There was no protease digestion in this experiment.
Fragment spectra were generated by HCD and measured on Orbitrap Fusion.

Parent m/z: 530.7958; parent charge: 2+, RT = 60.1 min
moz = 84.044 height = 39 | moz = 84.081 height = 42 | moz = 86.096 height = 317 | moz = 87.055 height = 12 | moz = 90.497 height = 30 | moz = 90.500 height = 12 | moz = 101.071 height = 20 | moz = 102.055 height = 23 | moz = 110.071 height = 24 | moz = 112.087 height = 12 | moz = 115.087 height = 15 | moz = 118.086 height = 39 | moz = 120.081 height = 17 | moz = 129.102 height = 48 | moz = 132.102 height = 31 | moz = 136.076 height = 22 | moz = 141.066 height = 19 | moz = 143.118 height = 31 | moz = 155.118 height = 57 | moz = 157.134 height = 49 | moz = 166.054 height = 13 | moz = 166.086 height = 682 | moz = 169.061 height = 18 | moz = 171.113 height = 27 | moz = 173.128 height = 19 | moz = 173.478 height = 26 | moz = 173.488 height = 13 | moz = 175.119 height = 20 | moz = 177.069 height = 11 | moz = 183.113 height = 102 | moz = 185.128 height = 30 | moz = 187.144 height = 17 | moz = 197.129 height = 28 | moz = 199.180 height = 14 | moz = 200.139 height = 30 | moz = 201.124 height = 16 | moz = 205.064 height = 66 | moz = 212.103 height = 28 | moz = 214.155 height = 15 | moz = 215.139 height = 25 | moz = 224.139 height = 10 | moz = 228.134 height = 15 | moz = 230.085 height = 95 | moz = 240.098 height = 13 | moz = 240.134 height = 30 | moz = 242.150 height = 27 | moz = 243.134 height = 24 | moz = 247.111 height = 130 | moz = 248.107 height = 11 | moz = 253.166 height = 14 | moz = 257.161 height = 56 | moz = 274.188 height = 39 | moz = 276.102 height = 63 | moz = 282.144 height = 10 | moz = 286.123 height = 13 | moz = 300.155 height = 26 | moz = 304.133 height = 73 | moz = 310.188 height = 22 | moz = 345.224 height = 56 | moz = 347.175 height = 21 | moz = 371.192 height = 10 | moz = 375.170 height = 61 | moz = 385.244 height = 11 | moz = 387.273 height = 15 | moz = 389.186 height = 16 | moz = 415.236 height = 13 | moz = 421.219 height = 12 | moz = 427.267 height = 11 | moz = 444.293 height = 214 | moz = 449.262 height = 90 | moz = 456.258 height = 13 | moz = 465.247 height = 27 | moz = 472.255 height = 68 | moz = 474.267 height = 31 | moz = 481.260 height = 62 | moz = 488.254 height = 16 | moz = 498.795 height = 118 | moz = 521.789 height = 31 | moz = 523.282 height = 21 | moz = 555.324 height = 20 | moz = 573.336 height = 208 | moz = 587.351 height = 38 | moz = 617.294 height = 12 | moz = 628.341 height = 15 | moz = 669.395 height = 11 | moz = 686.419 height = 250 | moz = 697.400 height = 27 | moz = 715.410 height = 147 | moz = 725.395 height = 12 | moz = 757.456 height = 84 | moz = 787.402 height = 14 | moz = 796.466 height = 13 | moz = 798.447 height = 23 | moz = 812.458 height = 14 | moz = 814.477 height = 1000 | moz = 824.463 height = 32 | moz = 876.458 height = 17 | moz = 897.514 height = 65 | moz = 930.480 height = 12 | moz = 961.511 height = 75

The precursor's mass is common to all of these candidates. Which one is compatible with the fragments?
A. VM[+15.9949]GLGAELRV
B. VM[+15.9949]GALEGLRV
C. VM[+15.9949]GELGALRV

The answer is B. Per candidate, the matched b and y ions number 12 for A, 17 for B and 11 for C.

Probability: 99%
Marked peaks:
  118.09 y1
  274.19 y2
  387.27 y3
  444.29 y4
  573.34 y5
  686.42 y6
  757.46 y7
  814.48 y8
  961.51 y9
  481.26 y9++
  247.11 b2
  304.13 b3
  375.17 b4
  488.25 b5
  617.29 b6
  787.40 b8
  472.26 b9++
  257.16 y2-NH3
  427.27 y4-NH3
  555.32 y5-H2O
  669.40 y6-NH3
  796.47 y8-H2O
  897.51 y9-CH4SO
  449.26 y9-CH4SO++
  183.11 b2-CH4SO
  240.13 b3-CH4SO
  286.12 b3-H2O
  347.18 a4
  498.80 parent-CH4SO++
  521.79 parent-H2O++
  143.12 internal-GL-CO
  157.13 internal-AL-CO
  171.11 internal-GL
  177.07 internal-M[+15.9949]G-CO
  185.13 internal-AL
  205.06 internal-M[+15.9949]G
  215.14 internal-LE-CO
  242.15 internal-GAL
  243.13 internal-LE
  276.10 internal-M[+15.9949]GA
  282.14 internal-LEG-H2O
  300.16 internal-LEG
  371.19 internal-GALE
  389.19 internal-M[+15.9949]GAL
  456.26 internal-EGLR
  84.04 immonium E-H2O
  86.10 immonium L/I
  102.06 immonium E
  112.09 immonium R-NH3